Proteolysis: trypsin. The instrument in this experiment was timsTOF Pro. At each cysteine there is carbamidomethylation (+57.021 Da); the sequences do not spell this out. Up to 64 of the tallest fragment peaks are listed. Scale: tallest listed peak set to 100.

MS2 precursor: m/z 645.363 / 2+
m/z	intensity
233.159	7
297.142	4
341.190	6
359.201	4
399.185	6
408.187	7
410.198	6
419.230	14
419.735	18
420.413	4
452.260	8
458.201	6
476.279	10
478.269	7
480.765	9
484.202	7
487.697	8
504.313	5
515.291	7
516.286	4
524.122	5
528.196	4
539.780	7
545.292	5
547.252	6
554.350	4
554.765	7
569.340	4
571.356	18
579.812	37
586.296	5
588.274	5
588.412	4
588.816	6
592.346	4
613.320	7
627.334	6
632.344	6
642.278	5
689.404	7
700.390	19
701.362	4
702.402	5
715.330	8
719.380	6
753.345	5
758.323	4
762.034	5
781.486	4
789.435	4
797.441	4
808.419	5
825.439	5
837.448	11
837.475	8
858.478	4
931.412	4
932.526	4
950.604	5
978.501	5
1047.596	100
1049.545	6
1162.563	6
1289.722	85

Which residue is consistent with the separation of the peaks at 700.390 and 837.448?
The peaks are 137.058 apart, matching histidine (H) with residue mass 137.059.

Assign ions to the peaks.
  359.201 y3 +PSR
  571.356 y5 +LV
  700.390 y6 +E
  837.448 y7 +H
  419.230 y7(2+)
  1047.596 y9 +PL
  588.816 y10(2+) +E
  719.380 b6
  341.190 y3-H2O
  932.526 y8-H2O
  515.291 y9-H2O(2+)
  579.812 y10-H2O(2+)
  701.362 b6-H2O

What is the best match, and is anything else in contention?
IEPLHELVPSR (99%)

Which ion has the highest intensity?
The ion at m/z 1047.596 is y9, corresponding to the last 9 residues (PLHELVPSR), charge 1+.

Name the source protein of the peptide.
Complement component C8 beta chain (c8b, A0A6P6JSI2, Carassius auratus), residues 449 to 459; number of other genes with the same peptide: 13.